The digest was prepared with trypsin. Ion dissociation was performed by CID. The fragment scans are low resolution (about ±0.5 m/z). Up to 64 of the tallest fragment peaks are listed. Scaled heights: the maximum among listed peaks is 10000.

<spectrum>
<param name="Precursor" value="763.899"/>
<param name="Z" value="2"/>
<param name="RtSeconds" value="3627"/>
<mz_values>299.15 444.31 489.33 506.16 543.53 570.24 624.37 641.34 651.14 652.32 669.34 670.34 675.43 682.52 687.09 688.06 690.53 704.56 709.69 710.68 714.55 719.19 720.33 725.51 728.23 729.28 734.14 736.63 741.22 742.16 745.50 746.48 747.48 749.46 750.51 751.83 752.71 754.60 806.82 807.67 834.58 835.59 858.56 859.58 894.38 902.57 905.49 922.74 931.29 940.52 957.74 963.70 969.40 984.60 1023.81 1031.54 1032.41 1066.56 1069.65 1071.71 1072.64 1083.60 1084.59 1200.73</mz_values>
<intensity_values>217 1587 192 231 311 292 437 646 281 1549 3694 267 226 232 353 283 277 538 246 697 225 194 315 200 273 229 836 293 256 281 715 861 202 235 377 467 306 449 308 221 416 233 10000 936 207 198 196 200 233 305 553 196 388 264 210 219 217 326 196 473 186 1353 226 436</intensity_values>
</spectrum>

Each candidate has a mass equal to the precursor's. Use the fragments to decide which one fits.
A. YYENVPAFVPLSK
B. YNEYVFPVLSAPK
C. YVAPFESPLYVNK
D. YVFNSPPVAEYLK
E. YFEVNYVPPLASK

A = YYENVPAFVPLSK.

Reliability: secure, 99%
Interpreted peaks:
299.15 → a2
444.31 → y4
543.53 → y5
570.24 → b4
641.34 → a5
652.32 → b5-NH3
669.34 → b5
670.34 → b5 iso1
690.53 → y6
749.46 → b6-NH3
858.56 → y8
859.58 → y8 iso1
957.74 → y9
984.60 → b8
1066.56 → b9-NH3
1071.71 → y10
1072.64 → y10 iso1
1083.60 → b9
1084.59 → b9 iso1
1200.73 → y11